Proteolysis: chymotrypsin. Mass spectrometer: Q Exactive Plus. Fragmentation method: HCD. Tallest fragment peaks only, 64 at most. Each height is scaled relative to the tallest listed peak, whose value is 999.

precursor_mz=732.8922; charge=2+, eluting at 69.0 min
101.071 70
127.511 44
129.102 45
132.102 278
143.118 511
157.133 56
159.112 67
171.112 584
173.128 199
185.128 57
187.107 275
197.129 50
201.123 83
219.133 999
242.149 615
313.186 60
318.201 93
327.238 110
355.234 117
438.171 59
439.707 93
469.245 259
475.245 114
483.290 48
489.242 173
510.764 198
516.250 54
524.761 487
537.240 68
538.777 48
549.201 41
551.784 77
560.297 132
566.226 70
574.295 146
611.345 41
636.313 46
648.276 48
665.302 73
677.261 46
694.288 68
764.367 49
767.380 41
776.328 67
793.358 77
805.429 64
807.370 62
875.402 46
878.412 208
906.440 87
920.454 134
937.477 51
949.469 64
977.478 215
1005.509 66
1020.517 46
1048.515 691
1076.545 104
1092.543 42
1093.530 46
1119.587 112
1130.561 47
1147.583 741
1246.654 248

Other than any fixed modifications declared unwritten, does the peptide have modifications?
No modification to report.

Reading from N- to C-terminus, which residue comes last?
That is leucine or isoleucine (L/I).

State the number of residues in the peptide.
It has 14 residues.

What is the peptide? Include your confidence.
AVALQQGHDQVVSL
Probability correct: 0.99

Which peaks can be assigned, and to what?
imm. Q = 101.071; y1 = 132.102; a2 = 143.118; internal AL-CO = 157.133; internal VS-CO = 159.112; b2 = 171.112; internal AL = 185.128; internal VS = 187.107; y2-H2O = 201.123; y2 = 219.133; b3 = 242.149; internal ALQ = 313.186; y3 = 318.201; a4 = 327.238; b4 = 355.234; internal QGHD = 438.171; b5 = 483.290; b10-NH3 2+ = 516.250; b10 2+ = 524.761; b11 2+ = 574.295; b6 = 611.345; b8 = 805.429; b9 = 920.454; a10 = 1020.517; b10 = 1048.515; y10-H2O = 1092.543; y10-NH3 = 1093.530; a11 = 1119.587; b11-NH3 = 1130.561; b11 = 1147.583; b12 = 1246.654

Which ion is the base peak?
m/z 219.133 is labelled y2, which refers to the last 2 residues (SL), charge 1+.